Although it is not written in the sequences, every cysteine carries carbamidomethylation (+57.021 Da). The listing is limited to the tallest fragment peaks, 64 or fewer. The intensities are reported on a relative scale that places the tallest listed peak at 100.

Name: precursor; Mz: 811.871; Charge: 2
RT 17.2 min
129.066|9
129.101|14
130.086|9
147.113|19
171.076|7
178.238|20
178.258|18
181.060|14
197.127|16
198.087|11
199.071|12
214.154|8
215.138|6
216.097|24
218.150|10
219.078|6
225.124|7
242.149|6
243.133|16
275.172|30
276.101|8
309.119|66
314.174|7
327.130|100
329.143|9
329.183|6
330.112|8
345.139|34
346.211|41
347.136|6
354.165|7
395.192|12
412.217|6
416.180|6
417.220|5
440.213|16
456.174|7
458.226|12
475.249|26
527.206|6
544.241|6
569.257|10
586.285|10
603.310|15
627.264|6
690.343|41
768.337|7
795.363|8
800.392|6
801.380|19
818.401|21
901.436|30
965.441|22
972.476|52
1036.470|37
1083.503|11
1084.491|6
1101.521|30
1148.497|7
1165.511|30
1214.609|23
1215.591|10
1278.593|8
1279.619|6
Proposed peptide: ESQLEAM[+15.9949]QSQEAGAK
Probability correct: 99%
Mods: oxidation on M7; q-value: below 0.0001; Order not shown by the fragments: E1-Q3
Identified fragments:
* 147.113 = y1
* 218.150 = y2
* 275.172 = y3
* 346.211 = y4
* 475.249 = y5
* 603.310 = y6
* 690.343 = y7
* 818.401 = y8
* 965.441 = y9
* 1036.470 = y10
* 1165.511 = y11
* 1278.593 = y12
* 345.139 = b3
* 458.226 = b4
* 1148.497 = b10
* 129.101 = y1-H2O
* 130.086 = y1-NH3
* 329.183 = y4-NH3
* 586.285 = y6-NH3
* 800.392 = y8-H2O
* 801.380 = y8-NH3
* 901.436 = y9-CH4SO
* 972.476 = y10-CH4SO
* 1101.521 = y11-CH4SO
* 1214.609 = y12-CH4SO
* 199.071 = b2-H2O
* 327.130 = b3-H2O
* 440.213 = b4-H2O
* 569.257 = b5-H2O
* 1084.491 = b10-CH4SO
* 129.066 = AG internal
* 198.087 = SQ-H2O internal
* 214.154 = QL-CO internal
* 215.138 = LE-CO internal
* 216.097 = SQ internal
* 225.124 = LE-H2O internal
* 242.149 = QL internal
* 243.133 = LE internal
* 276.101 = M[+15.9949]Q internal
* 347.136 = AM[+15.9949]Q internal
* 416.180 = SQEA internal

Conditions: The specimen is from Moorella thermoacetica ATCC 39073. Experimental condition: strain: ATCC 39073. The sample was digested using trypsin. Mass spectrometer Orbitrap Fusion Lumos, fragmentation HCD.